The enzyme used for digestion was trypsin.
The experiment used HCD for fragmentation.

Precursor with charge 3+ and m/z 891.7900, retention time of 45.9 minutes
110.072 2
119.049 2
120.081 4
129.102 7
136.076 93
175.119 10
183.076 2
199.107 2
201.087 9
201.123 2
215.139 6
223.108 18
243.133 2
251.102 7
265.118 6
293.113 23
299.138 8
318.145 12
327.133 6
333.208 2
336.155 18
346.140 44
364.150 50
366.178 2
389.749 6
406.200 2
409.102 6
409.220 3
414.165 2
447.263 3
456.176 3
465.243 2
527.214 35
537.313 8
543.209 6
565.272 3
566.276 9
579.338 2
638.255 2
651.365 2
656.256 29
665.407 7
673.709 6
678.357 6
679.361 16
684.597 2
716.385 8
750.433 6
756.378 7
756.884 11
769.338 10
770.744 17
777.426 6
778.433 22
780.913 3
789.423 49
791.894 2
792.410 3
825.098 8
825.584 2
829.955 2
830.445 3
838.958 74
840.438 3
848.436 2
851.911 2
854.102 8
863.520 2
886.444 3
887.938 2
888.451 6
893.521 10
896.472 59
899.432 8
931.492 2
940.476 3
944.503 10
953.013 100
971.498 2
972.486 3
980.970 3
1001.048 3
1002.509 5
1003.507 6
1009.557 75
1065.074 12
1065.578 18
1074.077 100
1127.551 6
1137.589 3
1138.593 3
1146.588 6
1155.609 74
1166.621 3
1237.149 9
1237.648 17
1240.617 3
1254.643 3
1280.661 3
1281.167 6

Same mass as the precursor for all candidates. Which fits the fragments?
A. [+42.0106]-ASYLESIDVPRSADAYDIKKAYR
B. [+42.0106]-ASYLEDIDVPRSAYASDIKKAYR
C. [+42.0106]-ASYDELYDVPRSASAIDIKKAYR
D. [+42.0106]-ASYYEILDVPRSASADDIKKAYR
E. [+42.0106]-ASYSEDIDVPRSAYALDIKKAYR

Final answer: D, [+42.0106]-ASYYEILDVPRSASADDIKKAYR. How many b and y ions does each candidate match? 13 for A, 13 for B, 13 for C, 24 for D and 13 for E.

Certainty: 99%
Fragment annotation: 136.076 imm. Y; 175.119 y(1)+; 183.076 b(2)-H2O+; 201.087 b(2)+; 215.139 int EI-CO; 223.108 int SY-CO; 243.133 int EI; 251.102 int SY; 265.118 int YE-CO; 293.113 int YE; 299.138 int YY-CO; 327.133 int YY; 333.208 y(5)++; 336.155 a(3)+; 346.140 b(3)-H2O+; 364.150 b(3)+; 389.749 y(6)++; 406.200 int YEI; 409.220 y(3)+; 414.165 int SYY; 447.263 y(7)++; 456.176 int YYE; 527.214 b(4)+; 537.313 y(4)+; 543.209 int SYYE; 656.256 b(5)+; 665.407 y(5)+; 769.338 b(6)+; 770.744 y(20)+++; 780.913 y(14)-NH3++; 789.423 y(14)++; 825.098 y(21)+++; 829.955 y(15)-H2O++; 830.445 y(15)-NH3++; 838.958 y(15)++; 854.102 y(22)+++; 893.521 y(7)+; 896.472 y(16)++; 944.503 y(17)-NH3++; 953.013 y(17)++; 1001.048 y(18)-NH3++; 1009.557 y(18)++; 1065.074 y(19)-H2O++; 1065.578 y(19)-H2O++ 13C; 1074.077 y(19)++; 1155.609 y(20)++; 1166.621 y(10)+; 1237.149 y(21)++; 1237.648 y(11)+; 1280.661 y(22)++; 1281.167 y(22)++ 13C